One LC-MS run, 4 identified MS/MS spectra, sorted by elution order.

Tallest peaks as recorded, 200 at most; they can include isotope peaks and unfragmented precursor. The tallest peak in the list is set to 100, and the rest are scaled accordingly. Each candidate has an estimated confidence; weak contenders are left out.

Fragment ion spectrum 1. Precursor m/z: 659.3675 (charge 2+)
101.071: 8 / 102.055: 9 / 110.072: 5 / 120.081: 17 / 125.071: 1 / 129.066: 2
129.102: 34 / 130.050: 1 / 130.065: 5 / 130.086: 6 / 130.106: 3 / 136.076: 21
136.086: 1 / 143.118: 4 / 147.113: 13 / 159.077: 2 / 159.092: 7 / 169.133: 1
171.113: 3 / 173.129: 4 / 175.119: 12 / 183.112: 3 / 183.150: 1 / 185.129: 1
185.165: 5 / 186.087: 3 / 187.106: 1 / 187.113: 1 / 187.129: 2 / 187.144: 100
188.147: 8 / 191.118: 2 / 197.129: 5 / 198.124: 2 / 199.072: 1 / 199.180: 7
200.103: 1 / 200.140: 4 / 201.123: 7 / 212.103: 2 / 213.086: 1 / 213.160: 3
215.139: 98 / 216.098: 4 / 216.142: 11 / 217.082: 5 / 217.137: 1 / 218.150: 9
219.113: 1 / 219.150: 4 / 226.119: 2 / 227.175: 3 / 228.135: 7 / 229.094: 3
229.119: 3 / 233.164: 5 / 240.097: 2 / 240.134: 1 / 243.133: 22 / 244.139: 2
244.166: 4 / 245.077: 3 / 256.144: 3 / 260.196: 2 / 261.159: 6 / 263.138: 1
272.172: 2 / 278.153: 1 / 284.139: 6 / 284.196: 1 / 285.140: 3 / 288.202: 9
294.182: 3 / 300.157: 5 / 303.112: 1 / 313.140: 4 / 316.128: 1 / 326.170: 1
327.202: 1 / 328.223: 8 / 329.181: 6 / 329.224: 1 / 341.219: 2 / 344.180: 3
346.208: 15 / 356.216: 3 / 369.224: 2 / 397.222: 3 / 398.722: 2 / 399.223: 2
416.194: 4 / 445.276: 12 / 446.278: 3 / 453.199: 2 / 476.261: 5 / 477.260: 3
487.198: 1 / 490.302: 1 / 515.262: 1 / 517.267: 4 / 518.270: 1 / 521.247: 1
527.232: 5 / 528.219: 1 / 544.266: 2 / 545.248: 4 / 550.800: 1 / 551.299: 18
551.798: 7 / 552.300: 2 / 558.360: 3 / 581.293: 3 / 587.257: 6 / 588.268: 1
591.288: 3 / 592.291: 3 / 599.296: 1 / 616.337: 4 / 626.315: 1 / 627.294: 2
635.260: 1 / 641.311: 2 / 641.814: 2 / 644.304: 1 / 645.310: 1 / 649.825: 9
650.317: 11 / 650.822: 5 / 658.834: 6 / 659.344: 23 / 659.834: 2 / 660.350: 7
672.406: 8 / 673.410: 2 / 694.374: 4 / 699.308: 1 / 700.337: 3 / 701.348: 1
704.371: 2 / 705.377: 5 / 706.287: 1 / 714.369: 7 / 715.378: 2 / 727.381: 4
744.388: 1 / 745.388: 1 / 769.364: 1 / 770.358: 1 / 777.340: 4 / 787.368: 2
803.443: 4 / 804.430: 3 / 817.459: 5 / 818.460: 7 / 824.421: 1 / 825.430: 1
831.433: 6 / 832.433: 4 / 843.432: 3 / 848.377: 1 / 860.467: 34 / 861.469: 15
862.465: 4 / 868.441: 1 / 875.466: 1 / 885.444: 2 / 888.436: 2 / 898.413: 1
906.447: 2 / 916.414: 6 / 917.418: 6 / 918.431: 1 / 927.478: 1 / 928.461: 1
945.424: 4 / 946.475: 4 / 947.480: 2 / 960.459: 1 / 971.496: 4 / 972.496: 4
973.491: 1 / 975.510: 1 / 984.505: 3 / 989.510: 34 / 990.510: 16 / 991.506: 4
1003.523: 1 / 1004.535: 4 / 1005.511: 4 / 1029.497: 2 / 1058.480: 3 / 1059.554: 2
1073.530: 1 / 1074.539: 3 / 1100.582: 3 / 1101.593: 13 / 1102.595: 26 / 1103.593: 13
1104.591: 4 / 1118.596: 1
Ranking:
1) TLIEGMNLVQAK isolated at M+1 | 0.99
Molecular formula: C57H101N15O18S; Observed mass: 1316.720 Da (M+1 peak)
Identified fragments:
mz,ion
187.144,a2+
215.139,b2+
129.102,y1-H2O+
989.510,y9+
860.467,y8+
1102.595,y10+
243.133,int(IE)
990.510,y9+ isotope
346.208,y3+
861.469,y8+ isotope
147.113,y1+
1103.593,y10+ isotope
445.276,y4+
216.142,b2+ isotope
218.150,y2+
102.055,immonium E
188.147,a2+ isotope
101.071,immonium Q
328.223,b3+
672.406,y6+
199.180,int(LI-CO)
201.123,y2-NH3+
228.135,int(NL)
130.086,y1-NH3+
329.181,y3-NH3+
185.165,int(LV-CO)
300.157,int(IEG)
197.129,b2-H2O+
200.140,y2-H2O+
971.496,y9-H2O+
803.443,y7+
991.506,y9+ 2nd isotope
1104.591,y10+ 2nd isotope
416.194,int(GMNL)
972.496,y9-H2O+ isotope
558.360,y5+
446.278,y4+ isotope
843.432,y8-NH3+
227.175,int(LI)
213.160,int(LV)
356.216,int(LIE)
244.139,int(IE) isotope
673.410,y6+ isotope
341.219,int(LVQ)
973.491,y9-H2O+ 2nd isotope
303.112,int(GMN)
327.202,int(NLV)
200.103,int(QA)
329.224,b3+ isotope

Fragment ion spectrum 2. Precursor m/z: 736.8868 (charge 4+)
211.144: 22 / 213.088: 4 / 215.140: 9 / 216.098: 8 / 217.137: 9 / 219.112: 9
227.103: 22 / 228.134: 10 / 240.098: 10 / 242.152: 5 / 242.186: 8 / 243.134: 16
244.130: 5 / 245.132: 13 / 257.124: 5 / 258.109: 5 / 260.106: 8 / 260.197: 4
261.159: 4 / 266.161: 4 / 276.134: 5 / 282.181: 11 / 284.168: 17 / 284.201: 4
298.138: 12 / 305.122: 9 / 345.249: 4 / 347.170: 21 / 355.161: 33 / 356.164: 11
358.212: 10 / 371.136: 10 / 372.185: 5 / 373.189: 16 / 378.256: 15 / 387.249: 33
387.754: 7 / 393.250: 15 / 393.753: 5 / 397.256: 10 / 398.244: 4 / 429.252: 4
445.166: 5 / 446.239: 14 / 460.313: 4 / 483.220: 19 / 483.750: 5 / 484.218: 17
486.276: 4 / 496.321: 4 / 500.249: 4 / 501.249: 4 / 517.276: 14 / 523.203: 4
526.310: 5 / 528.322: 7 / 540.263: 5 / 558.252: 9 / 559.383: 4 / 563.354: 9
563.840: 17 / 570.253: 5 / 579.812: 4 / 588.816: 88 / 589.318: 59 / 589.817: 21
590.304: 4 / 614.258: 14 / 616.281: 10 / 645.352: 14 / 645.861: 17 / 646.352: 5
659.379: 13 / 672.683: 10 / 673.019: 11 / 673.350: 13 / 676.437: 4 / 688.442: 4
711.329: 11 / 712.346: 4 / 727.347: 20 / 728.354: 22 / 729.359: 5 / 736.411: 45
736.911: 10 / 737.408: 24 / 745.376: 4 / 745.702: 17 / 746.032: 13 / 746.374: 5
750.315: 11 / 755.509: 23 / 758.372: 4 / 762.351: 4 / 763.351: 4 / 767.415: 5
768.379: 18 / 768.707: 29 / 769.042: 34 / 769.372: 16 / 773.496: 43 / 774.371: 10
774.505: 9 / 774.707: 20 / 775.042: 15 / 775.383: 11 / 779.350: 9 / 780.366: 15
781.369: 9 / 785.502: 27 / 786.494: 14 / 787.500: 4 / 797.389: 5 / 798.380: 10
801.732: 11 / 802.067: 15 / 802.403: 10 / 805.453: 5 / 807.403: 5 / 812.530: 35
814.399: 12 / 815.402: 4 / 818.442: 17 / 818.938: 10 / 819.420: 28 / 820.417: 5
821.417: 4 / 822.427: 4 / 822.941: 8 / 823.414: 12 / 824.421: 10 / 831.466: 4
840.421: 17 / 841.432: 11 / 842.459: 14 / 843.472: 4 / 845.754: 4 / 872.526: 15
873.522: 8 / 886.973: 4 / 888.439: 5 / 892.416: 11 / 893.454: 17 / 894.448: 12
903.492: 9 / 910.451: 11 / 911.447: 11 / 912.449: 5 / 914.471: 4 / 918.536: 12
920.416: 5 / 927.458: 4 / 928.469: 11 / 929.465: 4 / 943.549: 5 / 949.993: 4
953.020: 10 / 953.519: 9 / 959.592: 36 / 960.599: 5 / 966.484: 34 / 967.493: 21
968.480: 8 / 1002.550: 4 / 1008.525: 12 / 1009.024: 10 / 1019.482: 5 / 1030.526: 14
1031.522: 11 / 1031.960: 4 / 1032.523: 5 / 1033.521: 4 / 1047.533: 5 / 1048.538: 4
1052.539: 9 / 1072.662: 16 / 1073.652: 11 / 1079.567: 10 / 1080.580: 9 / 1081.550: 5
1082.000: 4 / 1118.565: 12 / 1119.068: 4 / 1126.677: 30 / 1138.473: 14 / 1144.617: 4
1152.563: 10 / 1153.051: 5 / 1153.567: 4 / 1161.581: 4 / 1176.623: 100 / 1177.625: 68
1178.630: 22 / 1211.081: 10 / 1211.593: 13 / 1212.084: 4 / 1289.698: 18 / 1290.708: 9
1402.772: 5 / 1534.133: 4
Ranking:
1) GILNTNDLSPEQQMLLPLFC[Carbamidomethyl]YVIHK isolated at M+1 | 0.98
Molecular formula: C133H211N33O38S2; Observed mass: 2943.518 Da (M+1 peak)
Identified fragments:
mz,ion
1176.623,y9+
588.816,y9++
1177.625,y9+ isotope
589.318,y9++ isotope
966.484,y7+
355.161,int(PEQ)
819.420,y6+
728.354,b7+
1178.630,y9+ 2nd isotope
589.817,y9++ 2nd isotope
967.493,y7+ isotope
483.220,int(PEQQ)
1289.698,y10+
284.168,y2+
373.189,int(QML)
780.366,int(PLFC[Carbamidomethyl]YV)
614.258,int(PEQQM)
645.352,y10++
659.379,y5+
673.350,y16+++ 2nd isotope
1008.525,y16++
823.414,b8-H2O+
673.019,y16+++ isotope
356.164,int(PEQ) isotope
911.447,b9-NH3+
711.329,b7-NH3+
928.469,b9+
910.451,b9-H2O+
1079.567,y8+
397.256,y3+
1009.024,y16++ isotope
358.212,int(MLL)
672.683,y16+++
824.421,b8-H2O+ isotope
781.369,int(PLFC[Carbamidomethyl]YV) isotope
1290.708,y10+ isotope
822.941,y13-NH3++
1402.772,y11+
912.449,b9-NH3+ isotope
767.415,y12++
820.417,y6+ isotope
483.750,y7++
729.359,b7+ isotope
445.166,int(NTND)
496.321,y4+
929.465,b9+ isotope
886.973,y14-NH3++
266.161,y2-H2O+
284.201,b3+
501.249,int(QQML)
398.244,b4+
821.417,y6+ 2nd isotope

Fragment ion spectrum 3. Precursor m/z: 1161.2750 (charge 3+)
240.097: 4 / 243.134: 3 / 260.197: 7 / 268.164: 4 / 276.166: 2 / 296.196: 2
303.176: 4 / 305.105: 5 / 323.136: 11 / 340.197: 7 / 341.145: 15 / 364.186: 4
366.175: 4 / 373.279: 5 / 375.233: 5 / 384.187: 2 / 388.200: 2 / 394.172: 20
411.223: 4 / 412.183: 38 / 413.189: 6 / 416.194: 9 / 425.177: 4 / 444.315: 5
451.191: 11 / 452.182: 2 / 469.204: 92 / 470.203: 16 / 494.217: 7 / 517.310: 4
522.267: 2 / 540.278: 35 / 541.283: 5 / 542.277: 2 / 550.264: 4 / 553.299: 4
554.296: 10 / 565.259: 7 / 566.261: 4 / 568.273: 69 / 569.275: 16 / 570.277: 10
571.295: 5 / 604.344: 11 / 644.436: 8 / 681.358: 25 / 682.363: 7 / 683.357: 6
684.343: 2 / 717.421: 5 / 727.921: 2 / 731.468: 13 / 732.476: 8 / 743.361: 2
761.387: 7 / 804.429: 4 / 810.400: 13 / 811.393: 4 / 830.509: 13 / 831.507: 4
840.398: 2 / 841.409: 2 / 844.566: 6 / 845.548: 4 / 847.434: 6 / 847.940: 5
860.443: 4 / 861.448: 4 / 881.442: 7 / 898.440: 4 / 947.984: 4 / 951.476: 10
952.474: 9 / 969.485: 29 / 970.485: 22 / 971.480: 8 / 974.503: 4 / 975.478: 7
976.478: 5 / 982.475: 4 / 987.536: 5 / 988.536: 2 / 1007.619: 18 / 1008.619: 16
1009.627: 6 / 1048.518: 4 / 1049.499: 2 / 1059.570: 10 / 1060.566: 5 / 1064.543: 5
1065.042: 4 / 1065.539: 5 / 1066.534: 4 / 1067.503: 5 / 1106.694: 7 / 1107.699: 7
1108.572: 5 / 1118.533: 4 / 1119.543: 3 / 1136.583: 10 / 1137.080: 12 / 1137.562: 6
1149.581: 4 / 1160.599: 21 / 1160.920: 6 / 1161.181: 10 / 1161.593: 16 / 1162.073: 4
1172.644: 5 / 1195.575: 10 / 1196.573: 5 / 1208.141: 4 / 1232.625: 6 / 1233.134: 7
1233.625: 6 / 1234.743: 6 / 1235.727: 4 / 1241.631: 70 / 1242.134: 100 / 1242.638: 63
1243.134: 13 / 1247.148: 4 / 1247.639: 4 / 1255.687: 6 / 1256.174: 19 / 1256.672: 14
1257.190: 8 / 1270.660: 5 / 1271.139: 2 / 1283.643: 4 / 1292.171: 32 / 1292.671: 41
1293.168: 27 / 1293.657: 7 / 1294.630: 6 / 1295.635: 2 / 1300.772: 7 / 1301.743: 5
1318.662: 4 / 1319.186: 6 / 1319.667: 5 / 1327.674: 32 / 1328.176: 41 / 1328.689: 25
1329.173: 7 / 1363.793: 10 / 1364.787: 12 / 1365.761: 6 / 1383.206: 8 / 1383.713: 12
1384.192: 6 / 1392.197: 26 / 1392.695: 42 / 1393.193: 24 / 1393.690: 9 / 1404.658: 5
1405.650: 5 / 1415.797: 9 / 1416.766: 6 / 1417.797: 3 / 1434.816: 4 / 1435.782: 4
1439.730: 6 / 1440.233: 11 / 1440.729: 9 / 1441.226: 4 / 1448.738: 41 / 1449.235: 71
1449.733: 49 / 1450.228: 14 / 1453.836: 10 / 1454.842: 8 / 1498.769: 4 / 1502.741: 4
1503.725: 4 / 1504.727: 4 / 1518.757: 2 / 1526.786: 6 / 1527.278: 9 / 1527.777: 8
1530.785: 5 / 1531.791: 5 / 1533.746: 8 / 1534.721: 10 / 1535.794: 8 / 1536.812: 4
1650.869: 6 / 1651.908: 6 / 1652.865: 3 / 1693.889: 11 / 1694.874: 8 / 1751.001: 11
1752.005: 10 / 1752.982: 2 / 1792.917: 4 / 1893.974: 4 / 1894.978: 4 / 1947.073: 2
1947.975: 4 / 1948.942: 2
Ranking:
1) LGGGMPGLSQAPPPSDAPVVDTAEQ[Deamidated]VYISSLALLK isolated at M+2 | 0.85
2) LGGGMPGLSQAPPPSDAPVVDTAEQVYISSLALLK isolated at M+3 | 0.05
The 1 Da shift has two readings: isotope or deamidation.
Molecular formula: C155H251N37O51S; Observed mass: 3480.803 Da (M+2 peak)
Identified fragments, assuming the first:
mz,ion
969.485,b11+
970.485,b11+ isotope
1256.174,y24++
1007.619,y9+
1008.619,y9+ isotope
1256.672,y24++ isotope
731.468,y7+
1364.787,y12+
951.476,b11-H2O+
952.474,b11-H2O+ isotope
416.194,b5+
971.480,b11+ 2nd isotope
644.436,y6+
732.476,y7+ isotope
1533.746,b17+
1106.694,y10+
260.197,y2+
1107.699,y10+ isotope
683.357,b8+
1009.627,y9+ 2nd isotope
844.566,y8+
1651.908,y15+
444.315,y4+
373.279,y3+
1247.148,y24-H2O++
1235.727,y11+
1435.782,y13+
1247.639,y24-H2O++ isotope
898.440,b10+
1048.518,b12-H2O+
1417.797,y13-H2O+
1947.073,y18+
388.200,a5+
1049.499,b12-NH3+

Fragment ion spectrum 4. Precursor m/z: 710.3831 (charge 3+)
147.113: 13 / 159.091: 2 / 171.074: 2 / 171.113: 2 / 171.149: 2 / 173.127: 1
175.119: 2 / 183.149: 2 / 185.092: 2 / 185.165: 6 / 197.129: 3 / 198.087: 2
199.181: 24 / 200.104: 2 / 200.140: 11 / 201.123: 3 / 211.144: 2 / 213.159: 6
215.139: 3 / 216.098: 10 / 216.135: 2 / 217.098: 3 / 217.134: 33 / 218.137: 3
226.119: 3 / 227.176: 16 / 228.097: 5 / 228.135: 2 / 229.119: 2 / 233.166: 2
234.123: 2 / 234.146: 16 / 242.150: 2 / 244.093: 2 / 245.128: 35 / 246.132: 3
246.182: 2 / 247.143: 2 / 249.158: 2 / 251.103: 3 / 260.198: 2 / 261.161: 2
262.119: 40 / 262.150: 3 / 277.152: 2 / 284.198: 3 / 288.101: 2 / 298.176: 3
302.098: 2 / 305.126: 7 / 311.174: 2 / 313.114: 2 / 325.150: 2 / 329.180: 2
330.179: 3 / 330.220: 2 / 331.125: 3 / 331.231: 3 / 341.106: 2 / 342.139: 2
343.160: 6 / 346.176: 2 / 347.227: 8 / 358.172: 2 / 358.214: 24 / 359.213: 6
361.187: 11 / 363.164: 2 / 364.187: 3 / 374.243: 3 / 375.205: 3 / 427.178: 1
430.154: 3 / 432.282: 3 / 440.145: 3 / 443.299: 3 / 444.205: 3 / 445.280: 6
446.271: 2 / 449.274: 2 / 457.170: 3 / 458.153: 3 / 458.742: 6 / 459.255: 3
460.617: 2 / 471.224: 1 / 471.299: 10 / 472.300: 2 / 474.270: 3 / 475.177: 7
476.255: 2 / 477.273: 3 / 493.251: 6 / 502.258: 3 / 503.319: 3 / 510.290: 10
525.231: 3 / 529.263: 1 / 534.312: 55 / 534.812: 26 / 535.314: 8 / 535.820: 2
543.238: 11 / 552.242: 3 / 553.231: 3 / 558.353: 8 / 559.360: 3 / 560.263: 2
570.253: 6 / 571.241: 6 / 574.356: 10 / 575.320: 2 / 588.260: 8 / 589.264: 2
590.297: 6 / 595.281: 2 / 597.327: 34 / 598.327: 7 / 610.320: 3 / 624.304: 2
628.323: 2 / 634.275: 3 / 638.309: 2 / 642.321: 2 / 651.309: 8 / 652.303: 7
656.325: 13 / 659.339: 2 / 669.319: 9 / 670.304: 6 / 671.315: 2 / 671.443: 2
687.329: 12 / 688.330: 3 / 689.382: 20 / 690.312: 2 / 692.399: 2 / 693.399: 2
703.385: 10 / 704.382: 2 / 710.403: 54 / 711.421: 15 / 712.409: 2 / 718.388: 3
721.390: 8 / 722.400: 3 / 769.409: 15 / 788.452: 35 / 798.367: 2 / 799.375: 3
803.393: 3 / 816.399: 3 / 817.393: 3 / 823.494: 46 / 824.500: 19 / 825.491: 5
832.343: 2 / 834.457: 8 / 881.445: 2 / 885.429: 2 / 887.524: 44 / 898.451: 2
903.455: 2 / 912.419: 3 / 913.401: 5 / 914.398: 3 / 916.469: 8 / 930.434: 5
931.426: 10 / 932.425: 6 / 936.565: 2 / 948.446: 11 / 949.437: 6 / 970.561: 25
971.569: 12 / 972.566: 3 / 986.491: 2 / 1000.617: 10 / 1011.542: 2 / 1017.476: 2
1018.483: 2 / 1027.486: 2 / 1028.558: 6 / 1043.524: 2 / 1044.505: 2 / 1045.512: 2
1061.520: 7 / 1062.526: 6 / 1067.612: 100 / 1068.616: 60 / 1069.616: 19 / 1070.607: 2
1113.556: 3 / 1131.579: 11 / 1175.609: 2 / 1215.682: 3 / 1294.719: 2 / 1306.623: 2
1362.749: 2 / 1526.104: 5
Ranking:
1) GSTNDLVFNIPFLISYISK isolated at M+1 | 0.99
Molecular formula: C100H154N22O29; Observed mass: 2128.127 Da (M+1 peak)
Identified fragments:
mz,ion
1067.612,y9+
1068.616,y9+ isotope
534.312,y9++
823.494,y7+
597.327,y5+
534.812,y9++ isotope
970.561,y8+
358.214,int(IPF)
1069.616,y9+ 2nd isotope
824.500,y7+ isotope
234.146,y2+
147.113,y1+
971.569,y8+ isotope
687.329,b7+
948.446,b9+
361.187,int(VFN)
931.426,b9-NH3+
510.290,y4+
471.299,int(IPFL)
669.319,b7-H2O+
721.390,int(PFLISY)
347.227,y3+
588.260,b6+
535.314,y9++ 2nd isotope
598.327,y5+ isotope
475.177,b5+
1061.520,b10+
1062.526,b10+ isotope
570.253,b6-H2O+
343.160,int(NDL)
571.241,b6-NH3+
932.425,b9-NH3+ isotope
359.213,int(IPF) isotope
670.304,b7-NH3+
930.434,b9-H2O+
228.097,b3-H2O+
816.399,b8-H2O+
722.400,int(PFLISY) isotope
375.205,int(FNI)
364.187,int(ISY)
972.566,y8+ 2nd isotope
331.125,int(TND)
374.243,int(FLI)
474.270,int(LVFN)
477.273,y8-NH3++
457.170,b5-H2O+
688.330,b7+ isotope
458.153,b5-NH3+
346.176,int(ISY-H2O)
1043.524,b10-H2O+
1044.505,b10-NH3+
216.135,y2-H2O+
472.300,int(IPFL) isotope
1294.719,y11+
1045.512,b10-NH3+ isotope
589.264,b6+ isotope
693.399,y6-H2O+ isotope
692.399,y6-H2O+
313.114,int(TND-H2O)
712.409,y12-H2O++
659.339,a7+
342.139,b4-H2O+
535.820,y9++ 3rd isotope
560.263,a6+

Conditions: organism=Psylliodes chrysocephalus. Protease for the digest: trypsin. For these measurements the instrument was Q Exactive and fragmentation was done by HCD.